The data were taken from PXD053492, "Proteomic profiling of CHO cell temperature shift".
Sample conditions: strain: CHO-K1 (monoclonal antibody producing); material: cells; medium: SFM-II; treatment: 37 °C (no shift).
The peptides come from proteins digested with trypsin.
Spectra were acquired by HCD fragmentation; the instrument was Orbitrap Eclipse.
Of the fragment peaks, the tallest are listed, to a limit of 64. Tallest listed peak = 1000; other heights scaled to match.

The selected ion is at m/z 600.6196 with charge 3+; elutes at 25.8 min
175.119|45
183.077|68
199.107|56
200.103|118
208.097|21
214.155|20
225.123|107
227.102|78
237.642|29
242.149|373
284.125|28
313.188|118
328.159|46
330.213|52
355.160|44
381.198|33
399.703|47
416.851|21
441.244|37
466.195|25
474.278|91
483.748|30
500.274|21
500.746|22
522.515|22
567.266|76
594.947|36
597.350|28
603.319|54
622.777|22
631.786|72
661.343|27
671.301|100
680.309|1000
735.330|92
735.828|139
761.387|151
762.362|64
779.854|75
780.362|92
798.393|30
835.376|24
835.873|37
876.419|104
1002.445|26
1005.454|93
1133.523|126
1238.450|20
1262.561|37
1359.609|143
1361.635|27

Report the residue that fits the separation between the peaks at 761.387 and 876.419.
That is a gap of 115.032, so it matches aspartate (D) (residue mass 115.027).

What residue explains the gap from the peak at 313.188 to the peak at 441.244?
For a gap of 128.056, the match is glutamine (Q), with residue mass 128.059.

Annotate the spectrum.
mz,ion
175.119,y(1)
474.278,y(5)
237.642,y(5) 2+
603.319,y(6)
761.387,y(8)
381.198,y(8) 2+
876.419,y(9)
1005.454,y(10)
1133.523,y(12)
567.266,y(12) 2+
1262.561,y(13)
631.786,y(13) 2+
1359.609,y(14)
680.309,y(14) 2+
779.854,y(16) 2+
242.149,b(2)
313.188,b(3)
441.244,b(4)
622.777,y(13)-H2O 2+
671.301,y(14)-H2O 2+
735.330,y(15)-H2O 2+
735.828,y(15)-NH3 2+
835.376,y(17)-NH3 2+
225.123,b(2)-NH3
214.155,a(2)
594.947,precursor-NH3 3+
199.107,internal-PE-CO
200.103,internal-QA
227.102,internal-PE
284.125,internal-PEG
328.159,internal-QAQ
355.160,internal-QPE
780.362,y(16) 2+ 13C
835.873,y(17)-NH3 2+ 13C

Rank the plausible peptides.
LQAQPEGAEDGTEGGGKR - 99%

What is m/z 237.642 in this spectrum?
Assignment for m/z 237.642: y(5) 2+, i.e. the last 5 residues (GGGKR), charge 2+.

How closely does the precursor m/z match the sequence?
The calculated m/z equals 600.6221; accordingly, the error equals -4.2 ppm.

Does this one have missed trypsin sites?
Missed after K17; count 1.

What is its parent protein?
tRNA (cytosine(34)-C(5))-methyltransferase (Nsun2, A0A8C2LF44), residues 10 to 27.